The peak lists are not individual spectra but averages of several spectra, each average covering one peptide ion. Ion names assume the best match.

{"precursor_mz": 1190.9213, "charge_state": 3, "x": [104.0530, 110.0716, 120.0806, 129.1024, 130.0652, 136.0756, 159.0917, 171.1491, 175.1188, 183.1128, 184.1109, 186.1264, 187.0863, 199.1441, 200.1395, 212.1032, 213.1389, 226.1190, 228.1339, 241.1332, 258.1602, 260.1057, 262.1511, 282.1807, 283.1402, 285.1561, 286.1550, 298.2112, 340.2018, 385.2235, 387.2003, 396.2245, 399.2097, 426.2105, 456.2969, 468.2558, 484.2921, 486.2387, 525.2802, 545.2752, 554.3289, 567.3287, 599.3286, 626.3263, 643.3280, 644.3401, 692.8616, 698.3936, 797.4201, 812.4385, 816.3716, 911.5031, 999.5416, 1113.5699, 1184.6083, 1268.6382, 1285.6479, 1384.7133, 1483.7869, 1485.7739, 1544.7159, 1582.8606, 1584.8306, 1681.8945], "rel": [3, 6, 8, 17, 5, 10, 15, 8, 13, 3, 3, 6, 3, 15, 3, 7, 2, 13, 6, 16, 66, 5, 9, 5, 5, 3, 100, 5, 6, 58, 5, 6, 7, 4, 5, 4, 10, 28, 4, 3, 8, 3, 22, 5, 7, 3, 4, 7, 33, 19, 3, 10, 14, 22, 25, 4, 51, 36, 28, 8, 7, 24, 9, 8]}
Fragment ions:
m/z 175.1188: y1 +R
m/z 262.1511: y2 +S
m/z 399.2097: y3 +H
m/z 486.2387: y4 +S
m/z 599.3286: y5 +I
m/z 698.3936: y6 +V
m/z 812.4385: y7 +N
m/z 911.5031: y8 +V
m/z 1113.5699: y10 +DS
m/z 1184.6083: y11 +A
m/z 1285.6479: y12 +T
m/z 643.3280: y12(2+)
m/z 1384.7133: y13 +V
m/z 692.8616: y13(2+)
m/z 1483.7869: y14 +V
m/z 1582.8606: y15 +V
m/z 286.1550: b2 +WV
m/z 385.2235: b3 +V
m/z 484.2921: b4 +V
m/z 567.3287: b5-H2O
m/z 258.1602: a2
m/z 456.2969: a4
m/z 171.1491: int. VV-CO
m/z 199.1441: int. VV
m/z 200.1395: int. QV-CO
m/z 228.1339: int. QV
m/z 260.1057: int. MQ
m/z 298.2112: int. VVV
m/z 104.0530: imm. M
m/z 110.0716: imm. H
m/z 159.0917: imm. W
Best match: WVVVTSASGNEENQEMQVVVVTADSVNVISHSR
Probability correct: 0.99
Modifications: none | Elemental formula: C151H244N44O54S | Protein match: Pyridoxine/pyridoxal/pyridoxamine kinase (pdxK, P40191) | Protein positions: 191-223 | Protein's organism: Escherichia coli

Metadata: Biological source: Escherichia coli. Tandem mass spectra were obtained by HCD.